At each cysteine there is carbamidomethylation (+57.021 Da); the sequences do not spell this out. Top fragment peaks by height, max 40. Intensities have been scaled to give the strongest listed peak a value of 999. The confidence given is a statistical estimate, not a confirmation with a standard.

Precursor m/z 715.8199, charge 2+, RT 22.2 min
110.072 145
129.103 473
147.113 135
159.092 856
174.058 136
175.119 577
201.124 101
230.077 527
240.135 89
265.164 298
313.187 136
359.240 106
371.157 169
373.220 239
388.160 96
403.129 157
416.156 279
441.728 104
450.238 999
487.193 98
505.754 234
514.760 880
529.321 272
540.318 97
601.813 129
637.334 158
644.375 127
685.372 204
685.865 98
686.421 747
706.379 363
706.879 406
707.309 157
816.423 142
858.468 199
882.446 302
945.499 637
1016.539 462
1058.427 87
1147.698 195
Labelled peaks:
  175.119 y1 +R
  373.220 y3 +PT
  529.321 y4 +R
  450.238 y8++
  514.760 y9++ +E
  174.058 b1 +(+42.01)-M
  403.129 b3 +ND
  1058.427 b9
  882.446 y8-NH3
  441.728 y8-NH3++
  505.754 y9-H2O++
  707.309 p-NH3++
  371.157 internal PGTD
Top candidate: (+42.01)-MNDEPGTDRPTR
Estimated confidence: high
Elemental formula: C56H91N19O23S; Calculated monoisotopic mass: 1429.6256 Da; Bond coverage: 6 of 11; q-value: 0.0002; Order not fixed by the main ion series: N2-D3, P5-D8, P10-T11

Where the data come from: The sample derives from Frankia alni ACN14a. The sample: strain: ACN14a. Protease used: trypsin. Acquired on Q Exactive.